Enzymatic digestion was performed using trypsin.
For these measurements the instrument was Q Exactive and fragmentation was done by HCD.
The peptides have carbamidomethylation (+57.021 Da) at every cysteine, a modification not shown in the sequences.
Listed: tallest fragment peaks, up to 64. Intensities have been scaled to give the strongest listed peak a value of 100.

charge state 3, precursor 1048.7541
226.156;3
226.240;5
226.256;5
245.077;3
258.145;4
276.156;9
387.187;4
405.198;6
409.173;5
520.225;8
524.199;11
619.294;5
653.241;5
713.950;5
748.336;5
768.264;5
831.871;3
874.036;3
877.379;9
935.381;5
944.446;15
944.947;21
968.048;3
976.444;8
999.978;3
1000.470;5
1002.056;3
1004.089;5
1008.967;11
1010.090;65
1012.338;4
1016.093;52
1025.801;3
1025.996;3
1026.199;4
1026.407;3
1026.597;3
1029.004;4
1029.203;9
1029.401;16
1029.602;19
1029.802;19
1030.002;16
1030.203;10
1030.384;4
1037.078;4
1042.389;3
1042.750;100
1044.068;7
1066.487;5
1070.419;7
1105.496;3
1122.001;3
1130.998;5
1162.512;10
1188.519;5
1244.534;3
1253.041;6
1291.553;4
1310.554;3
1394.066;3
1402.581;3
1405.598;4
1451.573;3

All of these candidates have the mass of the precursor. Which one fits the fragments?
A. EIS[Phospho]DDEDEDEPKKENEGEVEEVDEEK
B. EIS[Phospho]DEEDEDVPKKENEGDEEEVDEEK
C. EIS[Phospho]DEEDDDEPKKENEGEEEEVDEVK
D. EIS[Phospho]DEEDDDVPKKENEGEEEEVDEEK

Result: A, EIS[Phospho]DDEDEDEPKKENEGEVEEVDEEK. A count of matched b and y ions gives 20 for A, 8 for B, 11 for C and 10 for D.

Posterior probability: 99%
Peak identities: 226.156 = int. PK, 245.077 = int. DE, 258.145 = y2-H2O, 276.156 = y2, 387.187 = y3-H2O, 405.198 = y3, 520.225 = y4, 619.294 = y5, 748.336 = y6, 831.871 = y14²⁺, 877.379 = y7, 944.446 = y16²⁺, 944.947 = y16²⁺+i, 968.048 = y24³⁺, 976.444 = y8, 1008.967 = y17²⁺, 1016.093 = parent-H3PO4³⁺, 1042.750 = parent-H2O³⁺, 1066.487 = y18²⁺, 1105.496 = y9, 1122.001 = y19-H2O²⁺, 1130.998 = y19²⁺, 1162.512 = y10, 1188.519 = y20²⁺, 1244.534 = y21-NH3²⁺, 1253.041 = y21²⁺, 1291.553 = y11, 1310.554 = y22²⁺, 1402.581 = y24-H3PO4²⁺, 1405.598 = y12, 1451.573 = y24²⁺